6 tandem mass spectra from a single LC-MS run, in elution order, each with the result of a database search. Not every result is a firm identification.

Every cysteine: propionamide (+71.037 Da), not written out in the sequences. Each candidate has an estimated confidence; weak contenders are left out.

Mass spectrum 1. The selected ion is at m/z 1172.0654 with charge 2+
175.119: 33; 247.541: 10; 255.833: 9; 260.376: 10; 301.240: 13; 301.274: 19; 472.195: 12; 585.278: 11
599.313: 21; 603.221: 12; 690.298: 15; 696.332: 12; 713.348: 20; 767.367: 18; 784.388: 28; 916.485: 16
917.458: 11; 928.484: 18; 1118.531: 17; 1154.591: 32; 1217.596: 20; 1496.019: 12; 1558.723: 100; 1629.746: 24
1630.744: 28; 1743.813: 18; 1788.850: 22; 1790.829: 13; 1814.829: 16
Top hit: KAEQAANAPEDVSDIIEEQER selected as M+1
Posterior probability: 90%
Lower-ranked matches: none found
Peak assignments: 175.119 -> y1 | 599.313 -> b6 | 690.298 -> y5 | 696.332 -> b7-17 | 713.348 -> b7 | 767.367 -> b8-17 | 784.388 -> b8 | 916.485 -> y7 | 1118.531 -> y9 | 1217.596 -> y10 | 1558.723 -> y13 | 1629.746 -> y14 | 1630.744 -> y14 isotope | 1743.813 -> y15 | 1814.829 -> y16

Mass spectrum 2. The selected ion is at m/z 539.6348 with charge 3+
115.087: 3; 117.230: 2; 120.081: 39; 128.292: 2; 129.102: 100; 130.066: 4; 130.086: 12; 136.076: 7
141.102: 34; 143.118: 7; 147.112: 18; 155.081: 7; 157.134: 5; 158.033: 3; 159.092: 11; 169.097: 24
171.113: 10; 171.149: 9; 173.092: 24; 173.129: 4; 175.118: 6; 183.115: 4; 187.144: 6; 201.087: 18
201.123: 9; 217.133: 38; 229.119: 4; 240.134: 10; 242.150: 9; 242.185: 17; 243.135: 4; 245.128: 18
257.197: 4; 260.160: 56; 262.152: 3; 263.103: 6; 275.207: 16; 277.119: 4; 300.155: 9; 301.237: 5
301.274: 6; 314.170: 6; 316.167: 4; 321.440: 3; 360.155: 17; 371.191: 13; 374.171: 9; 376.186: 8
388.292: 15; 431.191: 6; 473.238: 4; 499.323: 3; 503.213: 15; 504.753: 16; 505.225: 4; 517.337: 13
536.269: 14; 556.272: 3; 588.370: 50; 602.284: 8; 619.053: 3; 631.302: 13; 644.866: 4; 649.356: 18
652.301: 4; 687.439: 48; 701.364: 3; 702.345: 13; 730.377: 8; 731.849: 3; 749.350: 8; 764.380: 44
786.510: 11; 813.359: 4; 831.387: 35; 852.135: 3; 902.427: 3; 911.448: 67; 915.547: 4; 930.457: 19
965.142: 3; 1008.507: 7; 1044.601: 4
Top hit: no peptide assigned

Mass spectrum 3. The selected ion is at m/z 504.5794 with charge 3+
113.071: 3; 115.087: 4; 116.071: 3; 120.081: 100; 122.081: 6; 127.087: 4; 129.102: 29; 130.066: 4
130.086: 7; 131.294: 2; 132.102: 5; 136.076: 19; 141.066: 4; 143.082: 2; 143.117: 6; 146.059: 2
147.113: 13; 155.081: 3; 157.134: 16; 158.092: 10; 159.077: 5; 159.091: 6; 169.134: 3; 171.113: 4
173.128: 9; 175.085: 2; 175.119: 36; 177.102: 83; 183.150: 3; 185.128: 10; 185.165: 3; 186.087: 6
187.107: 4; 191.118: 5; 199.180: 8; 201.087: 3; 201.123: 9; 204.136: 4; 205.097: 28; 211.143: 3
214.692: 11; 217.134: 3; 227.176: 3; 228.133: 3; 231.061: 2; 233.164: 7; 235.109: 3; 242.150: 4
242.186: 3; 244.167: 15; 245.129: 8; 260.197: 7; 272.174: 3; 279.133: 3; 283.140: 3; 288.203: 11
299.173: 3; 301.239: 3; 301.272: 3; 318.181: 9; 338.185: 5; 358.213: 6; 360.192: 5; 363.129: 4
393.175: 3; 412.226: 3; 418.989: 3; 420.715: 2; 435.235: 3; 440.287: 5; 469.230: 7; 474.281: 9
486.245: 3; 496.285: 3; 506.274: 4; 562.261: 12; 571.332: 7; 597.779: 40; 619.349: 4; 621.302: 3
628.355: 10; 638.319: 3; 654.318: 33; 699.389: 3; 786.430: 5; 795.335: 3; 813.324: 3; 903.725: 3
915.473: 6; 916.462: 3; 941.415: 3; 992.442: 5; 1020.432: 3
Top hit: GFLAADESAGPWLR and a sodium ion in place of a proton (+21.982 Da), position not fixed by the fragments
Posterior probability: 90%
Lower-ranked matches: none found
Peak assignments: 115.087 -> int(AA-28) | 120.081 -> imm(F) | 127.087 -> int(GP-28) | 141.066 -> int(SA-18) | 143.082 -> int(AA) | 155.081 -> int(GP) | 157.134 -> int(LA-28) | 158.092 -> y1-17 | 159.077 -> int(SA) | 159.091 -> imm(W) | 175.119 -> y1 | 177.102 -> a2 | 185.128 -> int(LA) | 205.097 -> b2 | 288.203 -> y2 | 318.181 -> b3 | 469.230 -> y8^2 | 474.281 -> y3 | 562.261 -> y10^2 | 571.332 -> y4 | 597.779 -> y11^2 | 628.355 -> y5 | 654.318 -> y12^2 | 699.389 -> y6 | 786.430 -> y7 | 795.335 -> b8-18 | 1020.432 -> b11-18

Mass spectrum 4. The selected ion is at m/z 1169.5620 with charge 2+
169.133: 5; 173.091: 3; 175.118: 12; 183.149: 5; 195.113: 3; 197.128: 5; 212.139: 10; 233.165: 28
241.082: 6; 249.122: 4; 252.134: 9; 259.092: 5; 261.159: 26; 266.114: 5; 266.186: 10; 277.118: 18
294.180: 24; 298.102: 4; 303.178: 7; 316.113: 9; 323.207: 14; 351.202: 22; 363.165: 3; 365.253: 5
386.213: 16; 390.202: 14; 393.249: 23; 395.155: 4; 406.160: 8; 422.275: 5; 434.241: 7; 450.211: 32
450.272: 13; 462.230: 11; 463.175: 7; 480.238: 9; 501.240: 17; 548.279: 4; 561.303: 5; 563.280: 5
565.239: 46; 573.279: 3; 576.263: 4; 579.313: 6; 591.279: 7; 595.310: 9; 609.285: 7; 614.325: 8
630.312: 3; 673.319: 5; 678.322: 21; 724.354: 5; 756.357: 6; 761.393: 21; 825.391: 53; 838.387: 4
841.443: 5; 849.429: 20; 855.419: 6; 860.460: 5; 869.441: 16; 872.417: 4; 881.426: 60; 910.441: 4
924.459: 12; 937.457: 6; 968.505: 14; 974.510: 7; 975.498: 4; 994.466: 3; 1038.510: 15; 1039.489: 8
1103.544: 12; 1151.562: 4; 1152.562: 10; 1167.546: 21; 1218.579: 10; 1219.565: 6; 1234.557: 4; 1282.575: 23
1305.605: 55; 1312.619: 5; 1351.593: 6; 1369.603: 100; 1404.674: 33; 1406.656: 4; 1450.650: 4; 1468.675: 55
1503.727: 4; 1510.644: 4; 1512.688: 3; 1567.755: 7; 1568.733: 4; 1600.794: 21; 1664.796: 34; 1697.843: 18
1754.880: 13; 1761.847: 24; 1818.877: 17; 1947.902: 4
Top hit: IFEEGPPIVADDEVFVEM(+15.99)QR selected as M+2
Posterior probability: 95%
Lower-ranked matches: none found
Peak assignments: 175.118 -> y1 | 233.165 -> a2 | 261.159 -> b2 | 303.178 -> y2 | 386.213 -> y3-64 | 390.202 -> b3 | 450.211 -> y3 | 576.263 -> b5 | 614.325 -> y5-64 | 673.319 -> b6 | 678.322 -> y5 | 761.393 -> y6-64 | 825.391 -> y6 | 860.460 -> y7-64 | 872.417 -> y15-17^2 | 924.459 -> y7

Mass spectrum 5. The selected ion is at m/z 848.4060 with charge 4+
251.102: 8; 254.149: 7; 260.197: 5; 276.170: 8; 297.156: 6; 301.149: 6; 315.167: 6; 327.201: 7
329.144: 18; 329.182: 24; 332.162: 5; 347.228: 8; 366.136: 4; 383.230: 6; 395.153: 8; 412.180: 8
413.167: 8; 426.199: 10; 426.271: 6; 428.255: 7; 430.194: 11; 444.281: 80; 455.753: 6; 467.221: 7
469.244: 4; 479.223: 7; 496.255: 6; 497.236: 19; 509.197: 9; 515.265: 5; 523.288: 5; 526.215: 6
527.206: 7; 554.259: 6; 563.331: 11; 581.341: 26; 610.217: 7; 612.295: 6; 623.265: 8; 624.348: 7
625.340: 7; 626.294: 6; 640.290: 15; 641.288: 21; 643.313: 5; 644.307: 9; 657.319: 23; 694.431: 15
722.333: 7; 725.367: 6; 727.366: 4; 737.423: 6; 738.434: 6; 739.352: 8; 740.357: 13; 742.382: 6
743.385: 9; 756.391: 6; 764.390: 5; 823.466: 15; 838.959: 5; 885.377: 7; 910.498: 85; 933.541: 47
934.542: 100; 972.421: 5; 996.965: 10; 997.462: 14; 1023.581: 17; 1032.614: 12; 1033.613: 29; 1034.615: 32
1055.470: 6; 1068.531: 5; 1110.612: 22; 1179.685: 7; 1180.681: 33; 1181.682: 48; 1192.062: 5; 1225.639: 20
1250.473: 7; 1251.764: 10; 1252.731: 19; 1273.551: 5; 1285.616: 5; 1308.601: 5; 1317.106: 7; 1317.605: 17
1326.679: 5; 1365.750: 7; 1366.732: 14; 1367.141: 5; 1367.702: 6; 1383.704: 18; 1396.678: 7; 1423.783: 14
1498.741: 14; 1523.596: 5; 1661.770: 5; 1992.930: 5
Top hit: DNVTNLVSYFKDPM(+15.99)SYDGTDSISEIHPSIK selected as M+2
Posterior probability: 90%
Lower-ranked matches: DNVTNLVSYFKDP(+15.99)MSYDGTDSISEIHPSIK selected as M+2 (prob. 10%)
Peak assignments for the first candidate: 260.197 -> y2 | 297.156 -> int(NVT-18) | 301.149 -> a3 | 315.167 -> int(NVT) | 327.201 -> int(NLV) | 329.144 -> b3 | 329.182 -> int(TNL) | 347.228 -> y3 | 412.180 -> b4-18 | 413.167 -> b4-17 | 426.271 -> y4-18 | 430.194 -> b4 | 444.281 -> y4 | 455.753 -> y8^2 | 467.221 -> int(SEIH) | 497.236 -> int(VSYF) | 527.206 -> b5-17 | 554.259 -> int(YFKD) | 563.331 -> y5-18 | 581.341 -> y5 | 610.217 -> int(PM(+15.99)SYD) | 640.290 -> b6-17 | 641.288 -> b6-17 isotope | 657.319 -> b6 | 694.431 -> y6 | 756.391 -> b7 | 823.466 -> y7 | 910.498 -> y8 | 996.965 -> y18^2 | 997.462 -> y18^2 isotope | 1023.581 -> y9 | 1110.612 -> y10 | 1192.062 -> y21^2 | 1225.639 -> y11 | 1308.601 -> y23-17^2 | 1317.106 -> y23^2 | 1317.605 -> y23^2 isotope | 1326.679 -> y12 | 1383.704 -> y13 | 1396.678 -> b12 | 1498.741 -> y14 | 1992.930 -> y18

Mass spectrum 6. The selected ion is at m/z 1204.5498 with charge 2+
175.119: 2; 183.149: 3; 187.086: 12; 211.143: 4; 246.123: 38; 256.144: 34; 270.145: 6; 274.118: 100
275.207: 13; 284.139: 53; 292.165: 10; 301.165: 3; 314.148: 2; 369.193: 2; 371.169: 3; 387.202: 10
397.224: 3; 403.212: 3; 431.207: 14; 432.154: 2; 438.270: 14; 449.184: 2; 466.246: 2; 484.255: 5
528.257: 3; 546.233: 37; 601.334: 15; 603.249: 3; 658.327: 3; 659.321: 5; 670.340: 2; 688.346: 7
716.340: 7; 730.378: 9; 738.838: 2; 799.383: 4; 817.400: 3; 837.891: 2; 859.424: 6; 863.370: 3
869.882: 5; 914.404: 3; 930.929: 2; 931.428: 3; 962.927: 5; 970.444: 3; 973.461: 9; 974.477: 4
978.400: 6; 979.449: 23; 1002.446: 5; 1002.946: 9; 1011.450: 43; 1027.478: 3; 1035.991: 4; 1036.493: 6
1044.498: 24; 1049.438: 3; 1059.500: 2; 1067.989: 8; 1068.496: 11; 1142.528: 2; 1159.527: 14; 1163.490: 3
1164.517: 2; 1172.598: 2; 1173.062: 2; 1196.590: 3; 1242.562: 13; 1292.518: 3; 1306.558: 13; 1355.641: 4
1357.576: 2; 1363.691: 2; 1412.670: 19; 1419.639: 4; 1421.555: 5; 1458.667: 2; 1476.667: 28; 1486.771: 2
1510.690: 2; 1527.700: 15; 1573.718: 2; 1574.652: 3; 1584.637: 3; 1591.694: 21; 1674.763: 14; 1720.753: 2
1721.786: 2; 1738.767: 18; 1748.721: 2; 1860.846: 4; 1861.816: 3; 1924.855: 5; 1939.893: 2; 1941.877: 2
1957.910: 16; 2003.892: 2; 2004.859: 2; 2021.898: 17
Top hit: SWLPWFDGLM(+31.99)DANEEYFKK
Posterior probability: 85%
Lower-ranked matches: none found
Peak assignments: 183.149 -> int(LP-28) | 211.143 -> int(LP) | 246.123 -> a2 | 256.144 -> int(PW-28) | 274.118 -> b2 | 275.207 -> y2 | 284.139 -> int(PW) | 369.193 -> b3-18 | 387.202 -> b3 | 397.224 -> int(WLP) | 431.207 -> int(PWF) | 449.184 -> int(WFD) | 466.246 -> b4-18 | 484.255 -> b4 | 546.233 -> int(PWFD) | 670.340 -> b5 | 716.340 -> int(PWFDGL) | 738.838 -> y12^2 | 799.383 -> b6-18 | 817.400 -> b6 | 869.882 -> y14^2 | 914.404 -> b7-18 | 962.927 -> y15^2 | 1002.446 -> y16-18^2 | 1002.946 -> y16-17^2 | 1011.450 -> y16^2 | 1067.989 -> y17^2 | 1068.496 -> y17^2 isotope | 1306.558 -> y10 | 1419.639 -> y11 | 1458.667 -> y12-18 | 1476.667 -> y12 | 1574.652 -> y13-17 | 1591.694 -> y13 | 1720.753 -> y14-18 | 1738.767 -> y14 | 1924.855 -> y15 | 2003.892 -> y16-18 | 2004.859 -> y16-17 | 2021.898 -> y16

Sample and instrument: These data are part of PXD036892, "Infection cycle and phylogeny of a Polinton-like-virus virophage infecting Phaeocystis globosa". The study isolates and characterises a virophage (PgVV-14T) that co-infects the alga Phaeocystis globosa together with the giant virus PgV-14T. Proteomics was done on purified viral particles, a virophage-only lysate, and infected versus control cells at early, middle and late infection (4, 6 and 8 h). Viral lysates: SDS lysis, SDS-PAGE and in-gel trypsin digestion, 60 min gradient. Cells: SDS lysis, bead beating and sonication, S-Trap in-solution trypsin digestion, 120 min gradient. Nano-LC-MS/MS on Q Exactive Plus or HF, positive mode, data-dependent HCD. Conditions of this sample: method: Q Exactive HF. Digest: trypsin. Method used for fragmentation: HCD.